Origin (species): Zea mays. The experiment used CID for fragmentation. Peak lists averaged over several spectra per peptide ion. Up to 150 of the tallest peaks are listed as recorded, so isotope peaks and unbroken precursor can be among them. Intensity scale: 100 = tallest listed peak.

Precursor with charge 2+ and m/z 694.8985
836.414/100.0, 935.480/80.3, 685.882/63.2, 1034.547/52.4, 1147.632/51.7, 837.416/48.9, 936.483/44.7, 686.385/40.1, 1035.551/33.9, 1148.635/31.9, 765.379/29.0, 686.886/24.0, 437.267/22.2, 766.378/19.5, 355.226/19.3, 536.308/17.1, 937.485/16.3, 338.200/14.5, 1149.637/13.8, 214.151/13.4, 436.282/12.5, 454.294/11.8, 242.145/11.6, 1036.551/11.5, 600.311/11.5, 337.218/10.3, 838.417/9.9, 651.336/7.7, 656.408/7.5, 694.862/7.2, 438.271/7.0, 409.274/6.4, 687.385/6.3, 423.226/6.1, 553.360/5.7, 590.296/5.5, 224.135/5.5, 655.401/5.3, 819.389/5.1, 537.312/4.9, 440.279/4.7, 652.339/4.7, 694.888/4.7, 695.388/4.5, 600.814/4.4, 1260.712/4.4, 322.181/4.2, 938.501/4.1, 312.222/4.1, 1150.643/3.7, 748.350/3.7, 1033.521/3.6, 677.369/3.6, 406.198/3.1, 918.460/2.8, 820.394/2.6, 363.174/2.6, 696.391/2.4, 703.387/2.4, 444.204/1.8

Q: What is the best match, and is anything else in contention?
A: QIIVVANDITFR (confidence 0.99)

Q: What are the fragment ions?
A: {"322.181": "y2", "423.226": "y3", "536.308": "y4", "651.336": "y5", "765.379": "y6", "836.414": "y7", "935.480": "y8", "1034.547": "y9", "1147.632": "y10", "1260.712": "y11", "242.145": "b2", "355.226": "b3", "454.294": "b4", "553.360": "b5", "406.198": "y3-NH3", "748.350": "y6-NH3", "819.389": "y7-NH3", "918.460": "y8-NH3", "224.135": "b2-H2O", "337.218": "b3-H2O", "338.200": "b3-NH3", "436.282": "b4-H2O", "437.267": "b4-NH3", "214.151": "a2", "685.882": "prec-H2O^2", "694.888": "prec^2", "312.222": "IVV internal", "444.204": "NDIT internal", "438.271": "b4-NH3 iso1", "537.312": "y4 iso1", "652.339": "y5 iso1", "686.385": "prec-H2O^2 iso1", "686.886": "prec-H2O^2 iso2", "687.385": "prec-H2O^2 iso3", "695.388": "prec^2 iso1", "766.378": "y6 iso1", "820.394": "y7-NH3 iso1", "837.416": "y7 iso1", "838.417": "y7 iso2", "936.483": "y8 iso1", "937.485": "y8 iso2", "938.501": "y8 iso3", "1035.551": "y9 iso1", "1036.551": "y9 iso2", "1148.635": "y10 iso1", "1149.637": "y10 iso2", "1150.643": "y10 iso3"}

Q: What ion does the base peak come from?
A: The peak at m/z 836.414 is the ion y7, which here means the last 7 residues (ANDITFR), charge 1+.

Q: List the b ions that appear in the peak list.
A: b2, b3, b4 and b5.

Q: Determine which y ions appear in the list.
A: y2, y3, y4, y5, y6, y7, y8, y9, y10 and y11.